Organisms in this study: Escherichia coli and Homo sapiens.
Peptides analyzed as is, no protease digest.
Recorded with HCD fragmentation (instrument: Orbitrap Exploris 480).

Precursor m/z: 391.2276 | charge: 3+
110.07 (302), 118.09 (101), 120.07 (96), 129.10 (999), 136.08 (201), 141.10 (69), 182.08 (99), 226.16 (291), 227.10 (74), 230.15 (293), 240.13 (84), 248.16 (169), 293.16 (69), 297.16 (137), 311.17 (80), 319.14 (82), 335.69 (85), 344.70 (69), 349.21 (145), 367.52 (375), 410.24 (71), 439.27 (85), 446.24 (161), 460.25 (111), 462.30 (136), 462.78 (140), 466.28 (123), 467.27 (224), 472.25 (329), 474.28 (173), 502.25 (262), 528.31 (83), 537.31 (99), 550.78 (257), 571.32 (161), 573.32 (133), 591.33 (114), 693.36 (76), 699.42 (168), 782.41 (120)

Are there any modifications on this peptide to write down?
No, none to report.

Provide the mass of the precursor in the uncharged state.
Evaluating 3 × (m/z − 1.00728) gives 1170.661 Da.

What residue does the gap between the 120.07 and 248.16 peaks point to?
The step is 128.09; lysine (K) has residue mass 128.09 and matches it.

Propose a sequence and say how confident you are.
QKAVGPEITKT [0.99]

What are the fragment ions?
y1 120.07; y2-H2O 230.15; b2-NH3 240.13; y2 248.16; b3-NH3 311.17; y6-H2O^2+ 335.69; y6^2+ 344.70; y3 349.21; b4-NH3 410.24; y4 462.30; b5-H2O 466.28; b5-NH3 467.27; y5-H2O 573.32; y5 591.33; b7-NH3 693.36

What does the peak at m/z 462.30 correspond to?
The peak at m/z 462.30 is the ion y4, which here means the last 4 residues (ITKT), charge 1+.

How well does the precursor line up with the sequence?
Expected m/z 391.2276; deviation +0.1 ppm.

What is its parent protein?
Serine/threonine-protein phosphatase 2A 65 kDa regulatory subunit A alpha isoform (PPP2R1A, P30153, Homo sapiens), residues 271 to 281.

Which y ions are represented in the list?
y1, y2, y3, y4, y5 and y6.